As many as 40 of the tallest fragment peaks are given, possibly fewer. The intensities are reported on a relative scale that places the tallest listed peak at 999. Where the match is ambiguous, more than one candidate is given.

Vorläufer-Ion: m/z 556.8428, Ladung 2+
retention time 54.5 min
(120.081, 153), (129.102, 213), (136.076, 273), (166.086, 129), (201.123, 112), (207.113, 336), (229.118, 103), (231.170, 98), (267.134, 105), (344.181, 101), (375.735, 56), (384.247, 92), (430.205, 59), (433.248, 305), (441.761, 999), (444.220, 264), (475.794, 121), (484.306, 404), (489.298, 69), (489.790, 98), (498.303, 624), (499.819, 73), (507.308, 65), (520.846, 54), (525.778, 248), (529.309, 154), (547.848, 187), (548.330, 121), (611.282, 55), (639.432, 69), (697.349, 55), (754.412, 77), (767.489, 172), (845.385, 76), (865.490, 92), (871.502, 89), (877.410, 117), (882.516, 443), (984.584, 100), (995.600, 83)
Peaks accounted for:
231.170 → y2 +LV
871.502 → y7
984.584 → y8 +L
639.432 → b5
767.489 → b6 +Q
384.247 → b6^2+
882.516 → b7 +D
441.761 → b7^2+
995.600 → b8 +L
498.303 → b8^2+
375.735 → b6-17^2+
865.490 → b7-17
433.248 → b7-17^2+
489.298 → b8-18^2+
489.790 → b8-17^2+
548.330 → p-17^2+
201.123 → int DL-28
229.118 → int DL
Interpretation: KLRQLQDLV (99%)
Modified residues: none; Chemical formula: C49H89N15O14; Monoisotopic mass: 1111.6713 Da; Explained intensity: 53%; From protein: Pericentriolar material 1 protein (PCM1, Q15154); Residues: 668-676; Precursor neutral mass: 1111.671 Da; Residues whose order the peaks leave open: R3-L5

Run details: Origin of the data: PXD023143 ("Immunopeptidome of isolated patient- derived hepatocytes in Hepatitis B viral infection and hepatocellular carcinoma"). Taxonomy: Homo sapiens. Conditions of this sample: extract: HLA-I bound peptides (immunoprecipitation). These peptides were analyzed without prior protease digestion. Fragmentation was carried out by HCD, with Orbitrap Fusion Lumos as the instrument.